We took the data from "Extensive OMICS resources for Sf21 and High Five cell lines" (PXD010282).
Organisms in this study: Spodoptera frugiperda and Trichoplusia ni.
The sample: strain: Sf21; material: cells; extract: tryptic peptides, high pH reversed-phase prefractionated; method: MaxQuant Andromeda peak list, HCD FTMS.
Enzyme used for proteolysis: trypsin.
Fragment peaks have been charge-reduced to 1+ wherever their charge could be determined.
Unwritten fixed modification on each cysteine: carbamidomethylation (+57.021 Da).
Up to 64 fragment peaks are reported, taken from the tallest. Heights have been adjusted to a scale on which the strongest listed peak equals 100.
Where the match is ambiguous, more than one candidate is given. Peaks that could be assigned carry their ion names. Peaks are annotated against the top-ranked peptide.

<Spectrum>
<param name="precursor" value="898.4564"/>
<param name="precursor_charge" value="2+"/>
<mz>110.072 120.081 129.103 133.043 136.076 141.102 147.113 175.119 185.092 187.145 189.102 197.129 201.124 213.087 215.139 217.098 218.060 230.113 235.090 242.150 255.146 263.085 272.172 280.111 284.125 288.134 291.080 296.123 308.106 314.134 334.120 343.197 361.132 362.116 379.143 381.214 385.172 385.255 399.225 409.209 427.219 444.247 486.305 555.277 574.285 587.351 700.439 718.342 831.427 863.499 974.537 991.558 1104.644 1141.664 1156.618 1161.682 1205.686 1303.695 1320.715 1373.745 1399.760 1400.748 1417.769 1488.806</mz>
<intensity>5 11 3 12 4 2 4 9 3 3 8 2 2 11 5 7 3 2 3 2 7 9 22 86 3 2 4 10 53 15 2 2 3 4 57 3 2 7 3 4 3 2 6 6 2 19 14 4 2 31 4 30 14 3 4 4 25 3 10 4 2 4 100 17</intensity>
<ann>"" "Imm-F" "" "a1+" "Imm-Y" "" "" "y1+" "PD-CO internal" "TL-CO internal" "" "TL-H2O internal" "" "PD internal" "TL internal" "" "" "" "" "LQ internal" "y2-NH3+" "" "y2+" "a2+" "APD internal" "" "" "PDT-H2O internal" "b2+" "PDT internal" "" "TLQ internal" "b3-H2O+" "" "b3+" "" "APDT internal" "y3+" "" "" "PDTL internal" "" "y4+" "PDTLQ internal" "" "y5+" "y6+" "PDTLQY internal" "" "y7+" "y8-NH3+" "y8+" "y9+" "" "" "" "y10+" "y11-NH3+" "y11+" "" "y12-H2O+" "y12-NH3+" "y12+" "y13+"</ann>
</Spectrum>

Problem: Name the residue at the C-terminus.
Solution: The residue is arginine (R).

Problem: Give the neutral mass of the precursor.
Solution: The value is 1794.898 Da, the product of (m/z − 1.00728) and 2.

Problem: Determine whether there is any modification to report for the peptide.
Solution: No.

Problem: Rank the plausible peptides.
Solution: CFAPDTLQYITTLPR
Probability: 0.99